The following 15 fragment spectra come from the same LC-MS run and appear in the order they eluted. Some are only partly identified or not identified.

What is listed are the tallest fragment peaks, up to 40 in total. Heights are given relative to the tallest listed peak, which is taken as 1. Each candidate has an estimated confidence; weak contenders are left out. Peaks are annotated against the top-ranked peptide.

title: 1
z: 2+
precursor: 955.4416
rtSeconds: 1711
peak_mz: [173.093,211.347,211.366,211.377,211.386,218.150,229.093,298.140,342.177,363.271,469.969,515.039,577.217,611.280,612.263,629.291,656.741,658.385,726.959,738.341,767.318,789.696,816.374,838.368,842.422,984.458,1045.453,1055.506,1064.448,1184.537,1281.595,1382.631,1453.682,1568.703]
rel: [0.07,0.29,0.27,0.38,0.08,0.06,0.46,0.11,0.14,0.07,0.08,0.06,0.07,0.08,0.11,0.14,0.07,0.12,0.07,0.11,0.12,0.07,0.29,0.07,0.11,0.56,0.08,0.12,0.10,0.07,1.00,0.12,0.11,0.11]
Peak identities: 218.150 -> y2, 816.374 -> y7, 984.458 -> y9, 1055.506 -> y10, 1184.537 -> y11, 1281.595 -> y12, 1382.631 -> y13, 1453.682 -> y14, 1568.703 -> y15, 229.093 -> b2, 342.177 -> b3, 629.291 -> b6, 611.280 -> b6-H2O, 612.263 -> b6-NH3, 838.368 -> b8-NH3, 173.093 -> int AT, 298.140 -> int PEA
Sequence: NNIDATPEAPAPEEQN(+0.98)AK (fairly confident) or NNIDATPEAPAPEEQ(+0.98)NAK (doubtful)
Mods: deamidation on N16; Precursor mass error: -0.8 ppm; Bond coverage: 10 of 17; Observed mass: 1908.869 Da

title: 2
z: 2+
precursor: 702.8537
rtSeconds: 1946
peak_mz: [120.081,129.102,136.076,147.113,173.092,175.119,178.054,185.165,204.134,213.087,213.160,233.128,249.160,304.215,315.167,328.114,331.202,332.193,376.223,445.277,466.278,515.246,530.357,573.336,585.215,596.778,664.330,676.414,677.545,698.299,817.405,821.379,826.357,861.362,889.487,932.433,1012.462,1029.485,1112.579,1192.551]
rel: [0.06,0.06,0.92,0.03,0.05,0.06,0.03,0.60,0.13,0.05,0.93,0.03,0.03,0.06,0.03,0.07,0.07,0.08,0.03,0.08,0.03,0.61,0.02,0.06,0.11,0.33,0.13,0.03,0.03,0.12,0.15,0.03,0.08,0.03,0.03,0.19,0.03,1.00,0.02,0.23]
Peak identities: 147.113 -> y1, 204.134 -> y2, 332.193 -> y3, 445.277 -> y4, 573.336 -> y5, 817.405 -> y7, 932.433 -> y8, 1029.485 -> y9, 515.246 -> y9²⁺, 1192.551 -> y10, 596.778 -> y10²⁺, 213.160 -> b2, 376.223 -> b3, 129.102 -> y1-H2O, 315.167 -> y3-NH3, 1012.462 -> y9-NH3, 185.165 -> a2, 213.087 -> int PN(+0.98), 328.114 -> int PN(+0.98)D, 585.215 -> int PN(+0.98)DEQ, 698.299 -> int PN(+0.98)DEQI, 136.076 -> imm(Y)
Sequence: VLYPN(+0.98)DEQIQGK (confident)
Mods: deamidation on N5; Precursor mass error: -0.3 ppm; Bond coverage: 9 of 11; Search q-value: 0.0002; Observed mass: 1403.693 Da

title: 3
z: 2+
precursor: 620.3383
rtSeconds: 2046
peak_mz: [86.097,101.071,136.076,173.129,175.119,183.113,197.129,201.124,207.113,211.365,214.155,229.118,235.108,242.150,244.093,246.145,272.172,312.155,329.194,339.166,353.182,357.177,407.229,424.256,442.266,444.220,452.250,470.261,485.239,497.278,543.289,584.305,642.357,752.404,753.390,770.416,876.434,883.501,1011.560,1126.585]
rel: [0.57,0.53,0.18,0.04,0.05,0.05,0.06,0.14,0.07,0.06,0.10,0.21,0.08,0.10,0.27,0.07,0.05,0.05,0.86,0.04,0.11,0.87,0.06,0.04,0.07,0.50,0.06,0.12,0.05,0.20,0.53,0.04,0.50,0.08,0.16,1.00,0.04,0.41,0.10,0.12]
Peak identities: 175.119 -> y1, 272.172 -> y2, 329.194 -> y3, 444.220 -> y4, 543.289 -> y5, 642.357 -> y6, 770.416 -> y7, 883.501 -> y8, 1011.560 -> y9, 1126.585 -> y10, 229.118 -> b2, 357.177 -> b3, 470.261 -> b4, 753.390 -> y7-NH3, 339.166 -> b3-H2O, 452.250 -> b4-H2O, 201.124 -> a2, 442.266 -> a4, 214.155 -> int QI-CO, 242.150 -> int QI, 244.093 -> int DQ, 485.239 -> int DQIQ, 86.097 -> imm(L/I), 101.071 -> imm(Q)
Sequence: IDQIQVVN(+0.98)GPR (confident)
Mods: deamidation on N8; Precursor mass error: +0.1 ppm; Bond coverage: 10 of 10; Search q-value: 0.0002; Observed mass: 1238.662 Da

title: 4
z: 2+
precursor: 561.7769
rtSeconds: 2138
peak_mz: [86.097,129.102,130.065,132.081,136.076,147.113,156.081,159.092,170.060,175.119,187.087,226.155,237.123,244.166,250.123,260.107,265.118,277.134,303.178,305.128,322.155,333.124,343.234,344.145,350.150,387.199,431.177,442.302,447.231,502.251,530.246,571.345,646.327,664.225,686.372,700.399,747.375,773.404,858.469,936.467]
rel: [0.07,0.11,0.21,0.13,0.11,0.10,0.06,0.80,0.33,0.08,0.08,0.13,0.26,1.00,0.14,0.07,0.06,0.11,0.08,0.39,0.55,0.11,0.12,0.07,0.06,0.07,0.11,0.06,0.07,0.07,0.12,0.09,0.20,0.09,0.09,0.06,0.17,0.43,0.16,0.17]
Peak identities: 147.113 -> y1, 244.166 -> y2, 343.234 -> y3, 442.302 -> y4, 571.345 -> y5, 686.372 -> y6, 773.404 -> y7, 936.467 -> y8, 350.150 -> b2, 129.102 -> y1-H2O, 226.155 -> y2-H2O, 664.225 -> b5-NH3, 322.155 -> a2, 344.145 -> int N(+0.98)EV, 431.177 -> int SN(+0.98)EV, 136.076 -> imm(Y), 159.092 -> imm(W)
Sequence: WYSN(+0.98)EVVPK (confident)
Mods: deamidation on N4; Precursor mass error: -0.1 ppm; Bond coverage: 8 of 8; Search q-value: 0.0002; Observed mass: 1121.539 Da

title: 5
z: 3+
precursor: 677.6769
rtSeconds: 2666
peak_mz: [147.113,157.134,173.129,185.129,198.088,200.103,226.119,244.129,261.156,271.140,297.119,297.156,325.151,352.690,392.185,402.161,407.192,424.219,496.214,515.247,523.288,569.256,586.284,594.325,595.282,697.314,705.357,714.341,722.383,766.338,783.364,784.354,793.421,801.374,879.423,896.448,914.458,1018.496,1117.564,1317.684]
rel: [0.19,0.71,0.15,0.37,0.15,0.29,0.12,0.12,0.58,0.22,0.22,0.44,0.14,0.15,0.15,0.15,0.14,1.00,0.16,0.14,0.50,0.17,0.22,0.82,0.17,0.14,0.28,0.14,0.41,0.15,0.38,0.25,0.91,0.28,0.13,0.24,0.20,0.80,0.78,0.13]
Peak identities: no ion series assigned
Sequence: no confident match
Observed mass: 2030.009 Da

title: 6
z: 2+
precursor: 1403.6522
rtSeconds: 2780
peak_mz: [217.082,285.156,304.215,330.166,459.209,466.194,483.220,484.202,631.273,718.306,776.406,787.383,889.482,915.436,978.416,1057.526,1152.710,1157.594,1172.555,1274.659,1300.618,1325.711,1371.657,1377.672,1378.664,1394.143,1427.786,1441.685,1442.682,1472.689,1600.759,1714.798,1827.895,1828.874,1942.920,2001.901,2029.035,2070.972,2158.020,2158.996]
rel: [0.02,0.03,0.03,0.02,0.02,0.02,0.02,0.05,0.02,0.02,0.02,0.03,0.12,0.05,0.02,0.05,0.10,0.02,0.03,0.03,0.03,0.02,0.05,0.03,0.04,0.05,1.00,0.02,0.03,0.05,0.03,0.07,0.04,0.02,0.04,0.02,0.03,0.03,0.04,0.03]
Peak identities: 787.383 -> y7, 1057.526 -> y9, 1172.555 -> y10, 1300.618 -> y11, 1371.657 -> y12, 1472.689 -> y13, 1600.759 -> y14, 1714.798 -> y15, 1827.895 -> y16, 1942.920 -> y17, 2070.972 -> y19, 2158.020 -> y20, 285.156 -> b3, 978.416 -> b10, 483.220 -> b5-H2O, 484.202 -> b5-NH3, 631.273 -> b6-NH3, 718.306 -> b7-NH3, 2001.901 -> b19-NH3, 1394.143 -> parent-H2O²⁺
Sequence: QGVTDFSGADINQTAQDNRPQSIDID selected as M+1 (confident)
Mods: none; Bond coverage: 13 of 25; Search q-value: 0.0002; Observed mass: 2805.290 Da (M+1 peak)

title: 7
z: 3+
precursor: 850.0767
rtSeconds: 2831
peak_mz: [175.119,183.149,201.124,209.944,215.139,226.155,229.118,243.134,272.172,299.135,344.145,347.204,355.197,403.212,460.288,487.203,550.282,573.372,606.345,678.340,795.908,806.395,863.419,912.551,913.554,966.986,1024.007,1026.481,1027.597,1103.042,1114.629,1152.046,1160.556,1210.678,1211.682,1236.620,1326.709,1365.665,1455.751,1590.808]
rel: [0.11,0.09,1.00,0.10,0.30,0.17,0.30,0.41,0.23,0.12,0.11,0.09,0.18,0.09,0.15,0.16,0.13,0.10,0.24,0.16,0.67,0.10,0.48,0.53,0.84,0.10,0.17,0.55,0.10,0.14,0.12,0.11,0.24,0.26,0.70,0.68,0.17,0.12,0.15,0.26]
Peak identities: 175.119 -> y1, 272.172 -> y2, 403.212 -> y3, 550.282 -> y4, 678.340 -> y5, 806.395 -> y6, 863.419 -> y7, 1026.481 -> y8, 1236.620 -> y10, 1365.665 -> y11, 1590.808 -> y13, 795.908 -> y13²⁺, 966.986 -> y16²⁺, 1024.007 -> y17²⁺, 1103.042 -> y19²⁺, 1160.556 -> y20²⁺, 229.118 -> b2, 344.145 -> b3, 1152.046 -> y20-NH3²⁺, 201.124 -> a2, 226.155 -> int PK, 355.197 -> int PKE
Sequence: DLN(+0.98)GTNLNDPKEPIYGQQFMPR (confident)
Mods: deamidation on N3; Precursor mass error: +0.7 ppm; Bond coverage: 15 of 21; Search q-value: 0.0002; Observed mass: 2547.208 Da

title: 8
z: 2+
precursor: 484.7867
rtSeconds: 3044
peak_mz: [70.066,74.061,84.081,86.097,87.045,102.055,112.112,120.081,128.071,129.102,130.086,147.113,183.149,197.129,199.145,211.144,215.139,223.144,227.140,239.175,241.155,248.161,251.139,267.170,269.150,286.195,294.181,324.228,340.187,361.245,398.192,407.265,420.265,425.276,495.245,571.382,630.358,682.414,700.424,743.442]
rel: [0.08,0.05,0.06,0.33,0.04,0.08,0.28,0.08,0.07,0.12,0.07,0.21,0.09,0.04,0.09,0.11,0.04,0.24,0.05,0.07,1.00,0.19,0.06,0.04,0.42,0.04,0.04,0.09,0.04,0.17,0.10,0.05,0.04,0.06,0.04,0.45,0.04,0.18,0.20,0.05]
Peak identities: 147.113 -> y1, 248.161 -> y2, 361.245 -> y3, 571.382 -> y5, 286.195 -> y5²⁺, 700.424 -> y6, 269.150 -> b2, 398.192 -> b3, 495.245 -> b4, 129.102 -> y1-H2O, 130.086 -> y1-NH3, 682.414 -> y6-H2O, 251.139 -> b2-H2O, 128.071 -> a1, 241.155 -> a2, 183.149 -> int PI-CO, 197.129 -> int LT-H2O, 211.144 -> int PI, 215.139 -> int LT, 324.228 -> int PIL, 340.187 -> int LEP, 425.276 -> int PILT, 70.066 -> imm(P), 74.061 -> imm(T), 84.081 -> imm(K-NH3), 86.097 -> imm(L/I), 102.055 -> imm(E)
Sequence: (+26.02)-ELEPILTK (leaning)
Observed mass: 967.559 Da

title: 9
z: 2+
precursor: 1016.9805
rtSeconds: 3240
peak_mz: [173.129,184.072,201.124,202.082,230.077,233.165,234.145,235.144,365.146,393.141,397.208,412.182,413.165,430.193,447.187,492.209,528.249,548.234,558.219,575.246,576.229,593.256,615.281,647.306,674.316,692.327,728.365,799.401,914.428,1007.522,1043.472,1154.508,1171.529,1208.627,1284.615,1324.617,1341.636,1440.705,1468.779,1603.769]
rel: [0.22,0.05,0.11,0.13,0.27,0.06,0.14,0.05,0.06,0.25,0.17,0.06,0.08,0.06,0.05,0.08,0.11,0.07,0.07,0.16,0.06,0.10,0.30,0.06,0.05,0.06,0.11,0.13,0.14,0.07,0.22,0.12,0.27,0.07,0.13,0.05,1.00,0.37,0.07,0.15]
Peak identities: 234.145 -> y2, 397.208 -> y3, 528.249 -> y4, 615.281 -> y5, 728.365 -> y6, 799.401 -> y7, 914.428 -> y8, 1043.472 -> y9, 1171.529 -> y10, 1284.615 -> y11, 1341.636 -> y12, 1440.705 -> y13, 1603.769 -> y14, 201.124 -> b2, 430.193 -> b4, 593.256 -> b5, 692.327 -> b6, 1154.508 -> y10-NH3, 1324.617 -> y12-NH3, 412.182 -> b4-H2O, 413.165 -> b4-NH3, 575.246 -> b5-H2O, 576.229 -> b5-NH3, 674.316 -> b6-H2O, 173.129 -> a2, 202.082 -> int N(+0.98)N-CO, 230.077 -> int N(+0.98)N, 393.141 -> int N(+0.98)NY, 492.209 -> int N(+0.98)NYV
Sequence: SLN(+0.98)NYVGLQEDALSMYSK (fairly confident) or SLNN(+0.98)YVGLQEDALSMYSK (doubtful)
Mods: deamidation on N3; Precursor mass error: +0.3 ppm; Bond coverage: 14 of 17; Observed mass: 2031.946 Da

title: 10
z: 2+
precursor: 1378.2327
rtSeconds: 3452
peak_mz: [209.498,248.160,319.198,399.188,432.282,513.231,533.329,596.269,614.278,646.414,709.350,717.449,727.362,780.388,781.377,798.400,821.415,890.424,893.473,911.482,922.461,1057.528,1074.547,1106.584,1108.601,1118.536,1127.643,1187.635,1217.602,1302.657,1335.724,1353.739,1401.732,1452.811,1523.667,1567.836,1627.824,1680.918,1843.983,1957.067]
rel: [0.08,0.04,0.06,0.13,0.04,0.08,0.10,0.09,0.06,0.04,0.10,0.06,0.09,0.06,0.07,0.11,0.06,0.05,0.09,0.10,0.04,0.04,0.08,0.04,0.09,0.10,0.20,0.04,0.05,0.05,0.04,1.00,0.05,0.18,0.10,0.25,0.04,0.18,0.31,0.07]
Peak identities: 248.160 -> y2, 319.198 -> y3, 432.282 -> y4, 533.329 -> y5, 646.414 -> y6, 717.449 -> y7, 1127.643 -> y11, 1353.739 -> y13, 1452.811 -> y14, 1567.836 -> y15, 1680.918 -> y16, 1843.983 -> y17, 1957.067 -> y18, 798.400 -> b8, 911.482 -> b9, 1074.547 -> b10, 1187.635 -> b11, 1302.657 -> b12, 1401.732 -> b13, 1627.824 -> b15, 1335.724 -> y13-H2O, 780.388 -> b8-H2O, 781.377 -> b8-NH3, 893.473 -> b9-H2O, 1057.528 -> b10-NH3, 399.188 -> int PTAE, 513.231 -> int PTAEN, 614.278 -> int PTAENT
Sequence: AIPTAENTIYLDVPEPNQAAITLATK selected as M+1 (confident)
Mods: none; Bond coverage: 13 of 25; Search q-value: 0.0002; Observed mass: 2754.451 Da (M+1 peak)

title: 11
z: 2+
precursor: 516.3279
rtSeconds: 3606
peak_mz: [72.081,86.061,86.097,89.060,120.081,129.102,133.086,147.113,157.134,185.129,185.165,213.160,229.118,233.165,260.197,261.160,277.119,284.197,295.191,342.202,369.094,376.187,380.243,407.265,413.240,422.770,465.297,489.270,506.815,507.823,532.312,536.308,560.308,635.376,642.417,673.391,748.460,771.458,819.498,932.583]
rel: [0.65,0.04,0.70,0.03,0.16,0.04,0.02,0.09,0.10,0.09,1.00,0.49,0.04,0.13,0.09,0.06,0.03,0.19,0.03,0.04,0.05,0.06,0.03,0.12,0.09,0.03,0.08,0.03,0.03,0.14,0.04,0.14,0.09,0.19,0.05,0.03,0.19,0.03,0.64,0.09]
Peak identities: 147.113 -> y1, 260.197 -> y2, 407.265 -> y3, 536.308 -> y4, 635.376 -> y5, 748.460 -> y6, 819.498 -> y7, 932.583 -> y8, 213.160 -> b2, 284.197 -> b3, 129.102 -> y1-H2O, 185.165 -> a2, 157.134 -> int LA-CO, 185.129 -> int LA, 229.118 -> int VE, 233.165 -> int FL-CO, 261.160 -> int FL, 277.119 -> int EF, 342.202 -> int LVE, 376.187 -> int VEF, 413.240 -> int ALVE, 489.270 -> int LVEF, 72.081 -> imm(V), 86.097 -> imm(L/I), 120.081 -> imm(F)
Sequence: VLALVEFLK (confident)
Mods: none; Precursor mass error: -1.4 ppm; Bond coverage: 8 of 8; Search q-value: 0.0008; Observed mass: 1030.641 Da; Cleavage: one end was not made by the enzyme

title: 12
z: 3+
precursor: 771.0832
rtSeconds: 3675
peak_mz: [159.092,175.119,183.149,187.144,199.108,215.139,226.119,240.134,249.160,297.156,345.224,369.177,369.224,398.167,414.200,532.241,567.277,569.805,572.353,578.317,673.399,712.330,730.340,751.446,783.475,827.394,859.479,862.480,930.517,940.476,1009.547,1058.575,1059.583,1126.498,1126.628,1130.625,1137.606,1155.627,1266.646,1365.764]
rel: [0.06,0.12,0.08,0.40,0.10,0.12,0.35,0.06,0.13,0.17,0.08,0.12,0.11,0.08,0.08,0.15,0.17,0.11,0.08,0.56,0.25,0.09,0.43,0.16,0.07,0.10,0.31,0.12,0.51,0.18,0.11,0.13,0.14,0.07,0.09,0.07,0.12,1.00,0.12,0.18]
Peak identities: 175.119 -> y1, 345.224 -> y3, 572.353 -> y5, 673.399 -> y6, 859.479 -> y7, 930.517 -> y8, 1058.575 -> y9, 1155.627 -> y10, 578.317 -> y10²⁺, 1365.764 -> y12, 215.139 -> b2, 569.805 -> y10-NH3²⁺, 187.144 -> a2, 199.108 -> int PT, 226.119 -> int PQ, 240.134 -> int PAA, 297.156 -> int PQA, 369.177 -> int PAAE, 532.241 -> int PAAEY, 567.277 -> int PTPAAE, 159.092 -> imm(W), 1059.583 -> y9+i
Sequence: TIPTPAAEYPIPQAWTNLGIR selected as M+2 (confident)
Mods: none; Bond coverage: 10 of 20; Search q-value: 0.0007; Observed mass: 2310.228 Da (M+2 peak)

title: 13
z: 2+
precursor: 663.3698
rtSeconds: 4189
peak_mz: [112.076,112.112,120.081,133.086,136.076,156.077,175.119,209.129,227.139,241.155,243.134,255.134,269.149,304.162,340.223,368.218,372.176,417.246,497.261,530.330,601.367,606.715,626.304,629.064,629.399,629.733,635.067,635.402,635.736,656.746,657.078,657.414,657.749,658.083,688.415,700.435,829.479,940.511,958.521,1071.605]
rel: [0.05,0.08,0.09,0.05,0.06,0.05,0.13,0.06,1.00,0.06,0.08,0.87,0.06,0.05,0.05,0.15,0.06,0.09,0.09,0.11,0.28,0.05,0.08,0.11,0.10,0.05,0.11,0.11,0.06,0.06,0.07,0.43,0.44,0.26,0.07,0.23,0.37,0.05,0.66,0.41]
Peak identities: 175.119 -> y1, 304.162 -> y2, 417.246 -> y3, 530.330 -> y4, 601.367 -> y5, 700.435 -> y6, 829.479 -> y7, 958.521 -> y8, 1071.605 -> y9, 255.134 -> b2, 368.218 -> b3, 497.261 -> b4, 626.304 -> b5, 940.511 -> y8-H2O, 227.139 -> a2, 340.223 -> a3, 243.134 -> int LE, 372.176 -> int LEE
Sequence: (+26.02)-DLLEEVAILER (fairly confident)
Mods: an acetaldehyde adduct on the N-terminus; Precursor mass error: +0.9 ppm; Bond coverage: 9 of 10; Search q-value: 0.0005; Observed mass: 1324.725 Da

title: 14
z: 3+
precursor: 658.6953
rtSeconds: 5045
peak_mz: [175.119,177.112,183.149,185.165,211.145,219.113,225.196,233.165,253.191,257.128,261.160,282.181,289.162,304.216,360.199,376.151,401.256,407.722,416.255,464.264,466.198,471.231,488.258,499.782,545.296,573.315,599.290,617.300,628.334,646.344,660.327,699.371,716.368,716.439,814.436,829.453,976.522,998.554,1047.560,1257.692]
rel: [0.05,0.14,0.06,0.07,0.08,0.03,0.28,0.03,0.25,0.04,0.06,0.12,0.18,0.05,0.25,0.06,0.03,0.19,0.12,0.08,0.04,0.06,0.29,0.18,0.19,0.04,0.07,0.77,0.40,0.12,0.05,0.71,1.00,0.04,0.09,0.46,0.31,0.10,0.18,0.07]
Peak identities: 175.119 -> y1, 289.162 -> y3, 360.199 -> y4, 488.258 -> y5, 617.300 -> y6, 716.368 -> y7, 829.453 -> y8, 976.522 -> y9, 1047.560 -> y10, 1257.692 -> y12, 253.191 -> b2, 416.255 -> b3, 545.296 -> b4, 646.344 -> b5, 814.436 -> b7, 998.554 -> b9, 471.231 -> y5-NH3, 599.290 -> y6-H2O, 628.334 -> b5-H2O, 699.371 -> b6-H2O, 225.196 -> a2, 183.149 -> int PL-CO, 211.145 -> int PL, 219.113 -> int AF, 233.165 -> int FL-CO, 261.160 -> int FL, 282.181 -> int APL
Sequence: (+26.02)-LLYETAPLAFLVEQAGGR (fairly confident)
Mods: an acetaldehyde adduct on the N-terminus; Precursor mass error: +0.9 ppm; Bond coverage: 15 of 17; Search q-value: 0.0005; Observed mass: 1973.064 Da

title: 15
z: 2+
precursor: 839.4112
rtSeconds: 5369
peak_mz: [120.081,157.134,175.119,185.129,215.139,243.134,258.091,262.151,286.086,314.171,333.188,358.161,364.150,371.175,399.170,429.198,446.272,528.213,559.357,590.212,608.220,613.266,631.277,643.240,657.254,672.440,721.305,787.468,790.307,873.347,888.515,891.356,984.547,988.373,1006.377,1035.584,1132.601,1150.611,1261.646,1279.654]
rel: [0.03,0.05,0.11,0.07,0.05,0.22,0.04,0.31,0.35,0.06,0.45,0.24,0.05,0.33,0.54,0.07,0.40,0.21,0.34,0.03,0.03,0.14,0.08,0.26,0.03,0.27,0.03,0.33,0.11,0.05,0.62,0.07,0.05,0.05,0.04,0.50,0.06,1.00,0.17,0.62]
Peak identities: 175.119 -> y1, 262.151 -> y2, 333.188 -> y3, 446.272 -> y4, 559.357 -> y5, 672.440 -> y6, 787.468 -> y7, 888.515 -> y8, 1035.584 -> y9, 1150.611 -> y10, 1279.654 -> y11, 286.086 -> b3, 399.170 -> b4, 528.213 -> b5, 643.240 -> b6, 790.307 -> b7, 891.356 -> b8, 1006.377 -> b9, 1132.601 -> y10-H2O, 1261.646 -> y11-H2O, 873.347 -> b8-H2O, 988.373 -> b9-H2O, 258.091 -> a3, 371.175 -> a4, 157.134 -> int AL-CO, 185.129 -> int AL, 215.139 -> int LE-CO, 243.134 -> int LE, 314.171 -> int ALE, 358.161 -> int LED, 364.150 -> int DFT, 429.198 -> int ALED, 120.081 -> imm(F)
Sequence: C(+39.99)AALEDFTDILLASR (leaning)
Observed mass: 1676.808 Da

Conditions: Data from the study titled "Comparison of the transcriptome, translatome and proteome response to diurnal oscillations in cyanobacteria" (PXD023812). Sample source (organism): Synechocystis sp. PCC 6803 substr. GT-I. The study asks why oscillating transcription under day-night cycles does not translate into oscillating protein levels in cyanobacteria. Synechocystis sp. PCC 6803 was grown in a turbidostat photobioreactor under an artificial sinusoidal day-night light regime and sampled at five diurnal time points in duplicate. The runs are the shotgun proteomics layer of a transcriptome, translatome and proteome comparison. The sample: strain: PCC 6803 substrain GT-I; material: cells; medium: BG-11; setting: turbidostat photobioreactor, artificial day-night light regime, 7% CO2. Proteolysis was carried out with trypsin. Instrument: Q Exactive HF; fragmentation: HCD.